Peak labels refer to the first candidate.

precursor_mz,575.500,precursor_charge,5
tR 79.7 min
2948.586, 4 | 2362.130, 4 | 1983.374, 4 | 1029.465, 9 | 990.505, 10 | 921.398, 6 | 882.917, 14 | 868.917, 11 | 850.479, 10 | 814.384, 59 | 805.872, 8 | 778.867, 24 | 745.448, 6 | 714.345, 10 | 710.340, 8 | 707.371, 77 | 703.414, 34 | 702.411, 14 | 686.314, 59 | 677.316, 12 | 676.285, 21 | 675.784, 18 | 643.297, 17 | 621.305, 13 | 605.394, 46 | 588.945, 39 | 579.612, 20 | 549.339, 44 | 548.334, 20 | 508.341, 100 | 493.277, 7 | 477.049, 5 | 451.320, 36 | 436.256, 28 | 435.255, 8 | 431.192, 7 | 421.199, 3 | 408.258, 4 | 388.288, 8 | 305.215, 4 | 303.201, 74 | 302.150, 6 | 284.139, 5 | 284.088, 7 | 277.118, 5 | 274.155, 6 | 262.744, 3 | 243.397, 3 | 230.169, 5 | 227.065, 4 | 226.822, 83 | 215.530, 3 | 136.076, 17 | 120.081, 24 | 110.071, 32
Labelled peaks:
  451.320 y1 +K[TMTpro]
  508.341 y2 +G
  605.394 y3 +P
  303.201 y3^2
  477.049 y17^5
  436.256 b1 +[TMTpro]-M
  493.277 b2 +G
  707.371 b4 +VD
  990.505 b6 +PW
  621.305 b8^2 +HN
  714.345 b9^2 +W
  778.867 b10^2 +E
  814.384 b11^2 +A
  882.917 b12^2 +H
  588.945 b12^3
  643.297 b13^3 +Y
  686.314 b14^3 +E
  805.872 b11-NH3^2
  408.258 a1
  284.139 int. PW
  421.199 int. PWH
  110.071 immonium H
  136.076 immonium Y
  305.215 whole tag
Top candidate: [TMTpro]-MGVDPWHNWEAHYEVLPGK[TMTpro] (99%)
Mods: a TMTpro tag on the N-terminus and a TMTpro tag on K19; Formula: C121[13C]14H195N29[15N]4O34S; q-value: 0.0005; Precursor neutral mass: 2872.464 Da

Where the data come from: Protease for the digest: trypsin. The instrument used was Orbitrap Fusion Lumos.